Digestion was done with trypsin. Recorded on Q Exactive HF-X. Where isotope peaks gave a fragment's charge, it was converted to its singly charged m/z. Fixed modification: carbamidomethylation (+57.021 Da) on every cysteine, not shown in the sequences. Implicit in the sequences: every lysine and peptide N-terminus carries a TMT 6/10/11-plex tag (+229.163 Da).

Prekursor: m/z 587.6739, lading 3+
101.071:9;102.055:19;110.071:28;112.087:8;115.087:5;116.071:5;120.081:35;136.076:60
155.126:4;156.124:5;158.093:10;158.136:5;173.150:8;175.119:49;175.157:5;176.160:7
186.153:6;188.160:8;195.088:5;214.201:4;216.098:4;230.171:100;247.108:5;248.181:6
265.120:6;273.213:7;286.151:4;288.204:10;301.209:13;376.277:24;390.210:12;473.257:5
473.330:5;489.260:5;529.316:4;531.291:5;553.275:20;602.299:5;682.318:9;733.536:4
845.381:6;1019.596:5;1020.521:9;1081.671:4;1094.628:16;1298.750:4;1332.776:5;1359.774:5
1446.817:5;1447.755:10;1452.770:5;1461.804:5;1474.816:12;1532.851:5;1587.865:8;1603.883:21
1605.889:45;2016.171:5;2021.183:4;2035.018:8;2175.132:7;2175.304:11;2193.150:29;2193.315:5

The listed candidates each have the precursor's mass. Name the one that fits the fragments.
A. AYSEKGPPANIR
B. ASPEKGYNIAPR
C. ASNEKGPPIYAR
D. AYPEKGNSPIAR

Answer: A

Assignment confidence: secure
Peaks accounted for: cleaved tag 230.171 | immonium Y 136.076 | y1 175.119 | immonium E 102.055 | b6 1094.628 | b1 301.209 | y1-NH3 158.093 | y2 288.204 | immonium R-NH3 112.087 | a1 273.213 | b5-H2O 1019.596 | b9 1359.774 | y8 1081.671